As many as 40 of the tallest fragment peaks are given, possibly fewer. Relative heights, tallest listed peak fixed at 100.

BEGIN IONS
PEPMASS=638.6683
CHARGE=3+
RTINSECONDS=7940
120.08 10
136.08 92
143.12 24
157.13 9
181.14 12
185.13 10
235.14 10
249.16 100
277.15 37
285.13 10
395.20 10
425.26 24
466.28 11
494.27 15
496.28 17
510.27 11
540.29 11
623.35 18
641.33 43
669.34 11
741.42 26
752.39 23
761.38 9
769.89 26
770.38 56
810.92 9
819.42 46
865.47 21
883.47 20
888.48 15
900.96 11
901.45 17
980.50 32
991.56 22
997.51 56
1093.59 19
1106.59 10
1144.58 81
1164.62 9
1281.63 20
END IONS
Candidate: LYVGSLHFNITEDMLR[+6.0201]
Probability correct: 99%
Other contenders: none close
Formula: C80[13C]6H134N22O25S
Precursor error: +1.0 ppm
Explained intensity: 70%
Cleavages seen: 12 of 15
Precursor neutral mass: 1912.983 Da
Stretches of unproven order: G4-L6, M14-L15
Ion assignments: 120.08 imm(F); 136.08 imm(Y); 181.14 y1; 249.16 a2; 277.15 b2; 285.13 HF internal; 395.20 GSLH internal; 425.26 y3; 540.29 y4; 641.33 y10²⁺; 669.34 y5; 761.38 y13-NH3²⁺; 769.89 y13²⁺; 770.38 y6; 810.92 y14-NH3²⁺; 819.42 y14²⁺; 883.47 y7; 900.96 y15²⁺; 901.45 y15²⁺+i; 997.51 y8; 1144.58 y9; 1281.63 y10

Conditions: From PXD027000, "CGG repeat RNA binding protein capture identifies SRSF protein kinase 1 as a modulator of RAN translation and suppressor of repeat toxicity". The sample comes from Homo sapiens. Recorded for this sample: strain: HEK293T; material: cells; extract: FLAG pull-down of PP7-tagged RNA. The digesting enzyme was trypsin. The peptide ions were fragmented by HCD; the mass spectrometer was Orbitrap Fusion.